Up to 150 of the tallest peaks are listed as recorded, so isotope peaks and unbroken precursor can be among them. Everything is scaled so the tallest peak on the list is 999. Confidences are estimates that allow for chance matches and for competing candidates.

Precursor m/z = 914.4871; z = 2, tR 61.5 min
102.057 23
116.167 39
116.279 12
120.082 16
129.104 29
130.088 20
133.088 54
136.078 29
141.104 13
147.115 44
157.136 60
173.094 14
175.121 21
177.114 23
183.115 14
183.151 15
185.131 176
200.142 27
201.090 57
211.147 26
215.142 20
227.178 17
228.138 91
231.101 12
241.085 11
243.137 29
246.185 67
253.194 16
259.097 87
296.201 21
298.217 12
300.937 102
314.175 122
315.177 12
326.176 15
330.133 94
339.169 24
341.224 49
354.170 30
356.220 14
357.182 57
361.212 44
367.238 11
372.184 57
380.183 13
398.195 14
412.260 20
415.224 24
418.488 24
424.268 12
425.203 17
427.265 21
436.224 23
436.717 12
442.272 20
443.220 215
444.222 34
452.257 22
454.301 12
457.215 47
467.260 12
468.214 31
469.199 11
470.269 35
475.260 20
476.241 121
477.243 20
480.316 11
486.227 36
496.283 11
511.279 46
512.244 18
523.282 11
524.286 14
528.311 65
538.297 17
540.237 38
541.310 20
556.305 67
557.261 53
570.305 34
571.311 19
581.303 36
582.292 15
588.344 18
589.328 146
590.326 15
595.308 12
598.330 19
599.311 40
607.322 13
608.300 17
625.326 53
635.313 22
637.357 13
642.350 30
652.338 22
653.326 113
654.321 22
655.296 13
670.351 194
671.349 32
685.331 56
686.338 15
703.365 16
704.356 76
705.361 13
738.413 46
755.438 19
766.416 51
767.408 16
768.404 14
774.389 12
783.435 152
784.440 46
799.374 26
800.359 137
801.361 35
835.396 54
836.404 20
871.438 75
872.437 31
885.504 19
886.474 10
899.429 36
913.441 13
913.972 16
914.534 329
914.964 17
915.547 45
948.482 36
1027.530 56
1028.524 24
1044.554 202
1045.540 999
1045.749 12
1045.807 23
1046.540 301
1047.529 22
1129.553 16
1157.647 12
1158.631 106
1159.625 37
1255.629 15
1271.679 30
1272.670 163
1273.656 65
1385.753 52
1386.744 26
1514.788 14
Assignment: LAEELNIPLMDLN[+0.9840]DVK
P(correct): 98%
Modified residues: deamidation on N13
Formula: C80H134N18O28S
Monoisotopic mass: 1826.9336 Da
Protein match: Ribose-5-phosphate isomerase A (rpiA, A0A1D2L1I5)
Location: 58-73
Species: Brochothrix thermosphacta
Precursor neutral mass: 1826.960 Da
What each peak is:
immonium E: 102.057
y1-H2O: 129.104
y1-NH3: 130.088
y1: 147.115
a2: 157.136
int. AE-CO: 173.094
int. IP-CO: 183.151
b2: 185.131
int. LN-CO: 200.142
int. AE: 201.090
int. IP: 211.147
int. EL-CO: 215.142
int. LN: 228.138
int. EE-CO: 231.101
int. EE-H2O: 241.085
int. EL: 243.137
y2: 246.185
int. EE: 259.097
b3: 314.175
b3 iso1: 315.177
int. AEE: 330.133
int. ELN-H2O: 339.169
int. LNI: 341.224
int. EEL-H2O: 354.170
int. ELN: 357.182
y3: 361.212
int. EEL: 372.184
a4: 415.224
b4: 443.220
b4 iso1: 444.222
int. PLMD: 457.215
int. ELNI: 470.269
y4: 476.241
y4 iso1: 477.243
int. EELN: 486.227
a5: 528.311
b5-H2O: 538.297
b5: 556.305
int. PLMDL: 570.305
int. PLMDL iso1: 571.311
y5: 589.328
y5 iso1: 590.326
a6: 642.350
b6-H2O: 652.338
b6-NH3: 653.326
b6: 670.351
b6 iso1: 671.349
int. PLMDLN[+0.9840]: 685.331
int. PLMDLN[+0.9840] iso1: 686.338
y6: 704.356
y6 iso1: 705.361
a7: 755.438
b7-NH3: 766.416
b7: 783.435
b7 iso1: 784.440
y7: 835.396
y7 iso1: 836.404
y8: 948.482
y9-H2O: 1027.530
y9-H2O iso1: 1028.524
y9: 1045.540
y9 iso1: 1046.540
y10: 1158.631
y10 iso1: 1159.625
y11: 1272.670
y12: 1385.753
y13: 1514.788

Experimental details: Conditions of this sample: material: bacterial cells; medium: meat simulation medium; time: exponential growth phase. Proteins were subjected to digestion with trypsin. Recorded with HCD fragmentation (instrument: Q Exactive HF-X).